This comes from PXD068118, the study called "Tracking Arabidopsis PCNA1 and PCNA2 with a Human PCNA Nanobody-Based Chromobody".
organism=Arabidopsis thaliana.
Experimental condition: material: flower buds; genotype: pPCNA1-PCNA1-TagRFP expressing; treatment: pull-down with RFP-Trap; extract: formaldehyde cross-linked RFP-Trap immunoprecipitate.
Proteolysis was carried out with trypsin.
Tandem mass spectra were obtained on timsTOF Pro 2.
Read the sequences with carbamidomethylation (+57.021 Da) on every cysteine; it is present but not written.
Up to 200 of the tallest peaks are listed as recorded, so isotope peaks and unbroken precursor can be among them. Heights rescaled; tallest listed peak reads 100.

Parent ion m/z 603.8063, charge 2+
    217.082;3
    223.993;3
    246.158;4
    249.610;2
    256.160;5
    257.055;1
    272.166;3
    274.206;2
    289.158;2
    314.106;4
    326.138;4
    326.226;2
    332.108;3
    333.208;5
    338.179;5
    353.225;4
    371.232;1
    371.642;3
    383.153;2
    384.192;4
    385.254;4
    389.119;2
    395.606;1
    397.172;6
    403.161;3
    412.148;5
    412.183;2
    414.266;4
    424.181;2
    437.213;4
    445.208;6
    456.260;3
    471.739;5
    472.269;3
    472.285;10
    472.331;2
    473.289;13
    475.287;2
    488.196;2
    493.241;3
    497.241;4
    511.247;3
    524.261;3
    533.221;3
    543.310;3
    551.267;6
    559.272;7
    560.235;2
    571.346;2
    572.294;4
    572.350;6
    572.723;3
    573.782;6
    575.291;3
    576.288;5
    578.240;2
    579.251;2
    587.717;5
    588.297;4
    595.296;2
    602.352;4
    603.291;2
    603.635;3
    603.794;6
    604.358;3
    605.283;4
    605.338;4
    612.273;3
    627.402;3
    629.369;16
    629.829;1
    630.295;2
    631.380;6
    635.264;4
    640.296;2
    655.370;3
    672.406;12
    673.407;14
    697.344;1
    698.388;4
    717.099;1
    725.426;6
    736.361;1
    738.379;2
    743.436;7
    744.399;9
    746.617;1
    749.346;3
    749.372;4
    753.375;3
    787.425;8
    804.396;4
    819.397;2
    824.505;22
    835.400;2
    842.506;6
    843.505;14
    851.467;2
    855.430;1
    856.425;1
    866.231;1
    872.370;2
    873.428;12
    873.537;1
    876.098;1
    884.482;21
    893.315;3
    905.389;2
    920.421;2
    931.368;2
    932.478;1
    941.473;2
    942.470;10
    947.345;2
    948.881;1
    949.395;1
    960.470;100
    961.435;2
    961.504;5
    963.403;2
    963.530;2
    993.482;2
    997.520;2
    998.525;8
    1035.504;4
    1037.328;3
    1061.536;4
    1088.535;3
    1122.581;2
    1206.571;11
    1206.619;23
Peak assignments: {"246.158": "y2 +AR", "473.289": "y4 +IN", "572.350": "y5 +V", "629.369": "y6 +G", "744.399": "y7 +D", "873.428": "y8 +E", "960.470": "y9 +S", "578.240": "b5", "635.264": "b6 +G", "456.260": "y4-NH3", "855.430": "y8-H2O", "942.470": "y9-H2O", "471.739": "y9-H2O^2", "445.208": "b4-H2O", "560.235": "b5-H2O", "595.296": "precursor-NH3^2", "332.108": "internal SED"}
Best match: FVSEDGVINAR, 99%
PTMs: none
Molecular formula: C52H83N15O18
Calculated monoisotopic mass: 1205.6041 Da
Precursor mass error: -5.0 ppm
Share of listed intensity explained: 30%
Backbone bonds with an ion: 7 of 10
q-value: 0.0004
Observed mass: 1205.598 Da
Stretches of unproven order: F1-V2, I8-N9, A10-R11